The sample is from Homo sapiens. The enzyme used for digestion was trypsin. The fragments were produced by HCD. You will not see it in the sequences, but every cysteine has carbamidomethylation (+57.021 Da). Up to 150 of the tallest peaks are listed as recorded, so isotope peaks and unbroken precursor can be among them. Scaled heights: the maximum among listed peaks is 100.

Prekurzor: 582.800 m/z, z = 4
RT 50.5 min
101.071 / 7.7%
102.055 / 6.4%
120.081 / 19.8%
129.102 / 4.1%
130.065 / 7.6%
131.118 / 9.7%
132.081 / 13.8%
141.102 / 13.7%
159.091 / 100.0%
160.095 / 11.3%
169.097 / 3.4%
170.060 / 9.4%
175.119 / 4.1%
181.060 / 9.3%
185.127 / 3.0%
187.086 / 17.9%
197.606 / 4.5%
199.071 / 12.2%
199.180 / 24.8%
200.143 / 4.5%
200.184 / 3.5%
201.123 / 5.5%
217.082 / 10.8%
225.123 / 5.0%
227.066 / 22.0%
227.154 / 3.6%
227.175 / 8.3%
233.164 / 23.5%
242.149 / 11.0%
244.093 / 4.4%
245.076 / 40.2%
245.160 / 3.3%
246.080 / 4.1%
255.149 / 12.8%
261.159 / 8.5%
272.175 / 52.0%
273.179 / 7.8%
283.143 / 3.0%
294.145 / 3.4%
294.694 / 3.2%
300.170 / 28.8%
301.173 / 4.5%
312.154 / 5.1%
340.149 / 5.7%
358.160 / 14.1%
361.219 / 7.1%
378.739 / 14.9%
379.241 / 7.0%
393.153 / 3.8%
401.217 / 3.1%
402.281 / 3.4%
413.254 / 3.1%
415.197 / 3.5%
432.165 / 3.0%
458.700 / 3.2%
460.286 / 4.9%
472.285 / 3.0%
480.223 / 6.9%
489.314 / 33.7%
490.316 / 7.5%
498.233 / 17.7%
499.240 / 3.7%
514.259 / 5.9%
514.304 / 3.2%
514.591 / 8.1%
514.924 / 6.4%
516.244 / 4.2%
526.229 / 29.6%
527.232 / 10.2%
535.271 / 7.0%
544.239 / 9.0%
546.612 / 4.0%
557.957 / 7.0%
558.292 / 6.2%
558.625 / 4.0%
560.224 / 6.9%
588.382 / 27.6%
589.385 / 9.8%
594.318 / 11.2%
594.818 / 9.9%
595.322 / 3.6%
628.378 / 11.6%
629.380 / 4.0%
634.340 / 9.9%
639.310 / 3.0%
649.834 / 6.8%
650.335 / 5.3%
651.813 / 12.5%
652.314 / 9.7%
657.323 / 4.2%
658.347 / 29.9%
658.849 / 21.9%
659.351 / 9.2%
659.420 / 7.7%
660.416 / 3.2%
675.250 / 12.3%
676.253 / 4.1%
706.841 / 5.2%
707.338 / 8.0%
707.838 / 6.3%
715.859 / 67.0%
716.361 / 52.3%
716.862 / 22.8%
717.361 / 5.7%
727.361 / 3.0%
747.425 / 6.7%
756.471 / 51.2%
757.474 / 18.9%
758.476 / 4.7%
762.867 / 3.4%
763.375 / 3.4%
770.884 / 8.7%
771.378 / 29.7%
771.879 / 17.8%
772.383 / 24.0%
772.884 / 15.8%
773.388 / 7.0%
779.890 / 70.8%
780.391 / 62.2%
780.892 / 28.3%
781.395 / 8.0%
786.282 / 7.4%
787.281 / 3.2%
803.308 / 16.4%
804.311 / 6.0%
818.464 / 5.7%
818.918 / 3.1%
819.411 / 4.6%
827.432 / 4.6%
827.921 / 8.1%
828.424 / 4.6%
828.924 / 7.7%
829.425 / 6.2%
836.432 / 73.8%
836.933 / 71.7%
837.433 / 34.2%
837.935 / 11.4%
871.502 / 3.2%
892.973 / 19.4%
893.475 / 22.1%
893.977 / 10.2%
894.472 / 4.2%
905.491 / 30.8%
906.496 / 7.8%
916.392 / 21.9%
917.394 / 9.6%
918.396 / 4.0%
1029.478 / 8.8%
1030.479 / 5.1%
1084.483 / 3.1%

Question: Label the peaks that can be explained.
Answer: 101.071 imm. Q, 102.055 a(1)+, 129.102 y(1)-H2O+, 141.102 int. PA-CO, 159.091 imm. W, 160.095 imm. W 13C, 169.097 int. PA, 199.180 int. IL-CO, 200.184 int. IL-CO 13C, 217.082 a(2)+, 227.066 b(2)-H2O+, 227.175 int. IL, 242.149 int. LQ, 244.093 int. QD, 245.076 b(2)+, 245.160 y(4)++, 246.080 b(2)+ 13C, 272.175 int. LW-CO, 273.179 int. LW-CO 13C, 294.694 y(5)++, 300.170 int. LW, 301.173 int. LW 13C, 340.149 b(3)-H2O+, 358.160 b(3)+, 378.739 y(7)++, 379.241 y(7)++ 13C, 402.281 y(3)+, 413.254 int. LWI, 415.197 int. DLW, 432.165 int. CRD, 472.285 y(4)-NH3+, 489.314 y(4)+, 490.316 y(4)+ 13C, 514.304 y(9)++, 516.244 a(4)+, 526.229 b(4)-H2O+, 527.232 b(4)-H2O+ 13C, 544.239 b(4)+, 557.957 y(14)+++, 558.292 y(14)+++ 13C, 558.625 y(14)+++ 13C2, 560.224 int. DQCR, 588.382 y(5)+, 589.385 y(5)+ 13C, 594.318 y(10)++, 594.818 y(10)++ 13C, 595.322 y(10)++ 13C2, 639.310 b(5)-H2O+, 649.834 y(11)-NH3++, 650.335 y(11)-NH3++ 13C, 657.323 b(5)+, 658.347 y(11)++, 658.849 y(11)++ 13C, 659.351 y(11)++ 13C2, 659.420 y(6)+, 715.859 y(12)++, 716.361 y(12)++ 13C, 716.862 y(12)++ 13C2, 717.361 y(12)++ 13C3, 756.471 y(7)+, 757.474 y(7)+ 13C, 758.476 y(7)+ 13C2, 770.884 y(13)-H2O++, 771.378 y(13)-NH3++, 771.879 y(13)-NH3++ 13C, 772.383 y(13)-NH3++ 13C2, 772.884 y(13)-NH3++ 13C3, 779.890 y(13)++, 780.391 y(13)++ 13C, 780.892 y(13)++ 13C2, 781.395 y(13)++ 13C3, 827.432 y(14)-H2O++, 827.921 y(14)-NH3++, 828.424 y(14)-NH3++ 13C, 828.924 y(14)-NH3++ 13C2, 829.425 y(14)-NH3++ 13C3, 836.432 y(14)++, 836.933 y(14)++ 13C, 837.433 y(14)++ 13C2, 837.935 y(14)++ 13C3, 871.502 y(8)+, 892.973 y(15)++, 893.475 y(15)++ 13C, 893.977 y(15)++ 13C2, 894.472 y(15)++ 13C3

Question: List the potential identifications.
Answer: EDLWILQDQCRDPAVSVRK (99%)

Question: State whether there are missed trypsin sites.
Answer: Cleavage did not occur after R11 and R18; the total is 2.